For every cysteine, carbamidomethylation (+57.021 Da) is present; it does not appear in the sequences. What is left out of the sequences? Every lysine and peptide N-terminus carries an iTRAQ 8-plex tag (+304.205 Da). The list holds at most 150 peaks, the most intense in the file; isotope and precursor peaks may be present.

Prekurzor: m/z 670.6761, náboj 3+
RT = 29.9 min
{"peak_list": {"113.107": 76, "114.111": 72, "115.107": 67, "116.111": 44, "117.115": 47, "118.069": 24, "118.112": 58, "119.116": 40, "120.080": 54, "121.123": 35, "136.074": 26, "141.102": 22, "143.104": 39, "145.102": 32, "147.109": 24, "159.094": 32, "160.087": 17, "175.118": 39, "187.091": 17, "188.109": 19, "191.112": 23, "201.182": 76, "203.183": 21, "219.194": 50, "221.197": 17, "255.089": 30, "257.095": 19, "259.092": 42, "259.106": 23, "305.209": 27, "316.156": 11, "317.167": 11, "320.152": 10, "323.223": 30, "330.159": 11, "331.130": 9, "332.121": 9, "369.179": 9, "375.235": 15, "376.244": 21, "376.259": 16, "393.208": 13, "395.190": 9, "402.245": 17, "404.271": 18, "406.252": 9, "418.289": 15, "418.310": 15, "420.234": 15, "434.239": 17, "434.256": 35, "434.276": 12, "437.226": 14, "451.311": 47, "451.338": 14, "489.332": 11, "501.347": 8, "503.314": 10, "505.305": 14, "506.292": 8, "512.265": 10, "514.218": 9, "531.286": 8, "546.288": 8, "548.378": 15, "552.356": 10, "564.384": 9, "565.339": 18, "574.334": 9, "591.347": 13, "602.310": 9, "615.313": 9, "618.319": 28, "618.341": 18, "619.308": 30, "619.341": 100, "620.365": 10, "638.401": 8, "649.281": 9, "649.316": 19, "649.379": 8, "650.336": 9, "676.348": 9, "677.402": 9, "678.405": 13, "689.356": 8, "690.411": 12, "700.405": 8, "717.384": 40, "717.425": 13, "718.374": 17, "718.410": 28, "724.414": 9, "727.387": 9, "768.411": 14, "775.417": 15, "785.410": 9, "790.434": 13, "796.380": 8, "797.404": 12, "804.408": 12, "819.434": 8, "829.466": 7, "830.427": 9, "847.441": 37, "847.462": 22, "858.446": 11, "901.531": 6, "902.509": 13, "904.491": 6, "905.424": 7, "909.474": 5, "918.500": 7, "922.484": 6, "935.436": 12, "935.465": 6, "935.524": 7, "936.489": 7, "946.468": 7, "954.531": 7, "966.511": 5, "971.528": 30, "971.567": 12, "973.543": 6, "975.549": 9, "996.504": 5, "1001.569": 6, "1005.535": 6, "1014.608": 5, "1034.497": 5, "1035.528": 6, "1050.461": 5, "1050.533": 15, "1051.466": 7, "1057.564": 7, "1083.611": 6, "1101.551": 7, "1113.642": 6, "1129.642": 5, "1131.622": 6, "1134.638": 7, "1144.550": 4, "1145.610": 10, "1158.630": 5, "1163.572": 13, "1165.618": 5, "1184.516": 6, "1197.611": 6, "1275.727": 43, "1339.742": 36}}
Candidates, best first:
1. EANVELDSMVSENLR (99%)
Bond coverage: 10 of 14
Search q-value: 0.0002
Explained peaks: reporter at 113.11, reporter at 114.11, reporter at 115.11, reporter at 116.11, reporter at 117.12, reporter at 118.11, reporter at 119.12, reporter at 121.12, y1 at 175.12, intact tag at 305.21, y3 at 402.25, a1 at 406.25, b1 at 434.26, y4 at 531.29, a3 at 591.35, b3-NH3 at 602.31, y5 at 618.32, b3 at 619.34, a4 at 690.41, b4-H2O at 700.41, y6 at 717.38, b4 at 718.41, b5-NH3 at 830.43, b5 at 847.44, y8 at 935.47, b7-H2O at 1057.56, y10 at 1163.57

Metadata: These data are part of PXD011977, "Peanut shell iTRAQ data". The material is from Arachis hypogaea. Digestion enzyme: trypsin. Measured on TripleTOF 5600.